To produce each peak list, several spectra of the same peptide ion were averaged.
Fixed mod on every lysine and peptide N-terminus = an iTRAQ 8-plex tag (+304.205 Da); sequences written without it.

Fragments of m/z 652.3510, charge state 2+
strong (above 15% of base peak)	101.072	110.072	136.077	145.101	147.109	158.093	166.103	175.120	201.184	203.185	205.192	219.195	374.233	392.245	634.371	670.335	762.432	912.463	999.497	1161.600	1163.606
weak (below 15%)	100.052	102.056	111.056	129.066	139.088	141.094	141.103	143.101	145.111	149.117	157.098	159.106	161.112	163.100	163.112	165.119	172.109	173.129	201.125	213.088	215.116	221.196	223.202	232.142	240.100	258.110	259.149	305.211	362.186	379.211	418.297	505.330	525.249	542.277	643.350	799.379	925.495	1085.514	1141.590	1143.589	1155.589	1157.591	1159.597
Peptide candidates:
  SLEQYFGR [near certain]
Mods: only the fixed ones | Formula: C52[13C]7H90N15[15N]O17 | Bonds covered: 7 of 7
Peak labels: 175.120 (y1); 232.142 (y2); 379.211 (y3); 542.277 (y4); 670.335 (y5); 799.379 (y6); 912.463 (y7); 392.245 (b1); 505.330 (b2); 634.371 (b3); 762.432 (b4); 925.495 (b5); 158.093 (y1-NH3); 215.116 (y2-NH3); 362.186 (y3-NH3); 525.249 (y4-NH3); 643.350 (p-H2O(2+)); 101.072 (Q immonium); 102.056 (E immonium); 136.077 (Y immonium); 305.211 (intact tag)

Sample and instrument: Sample from Escherichia coli. Dissociation method: HCD.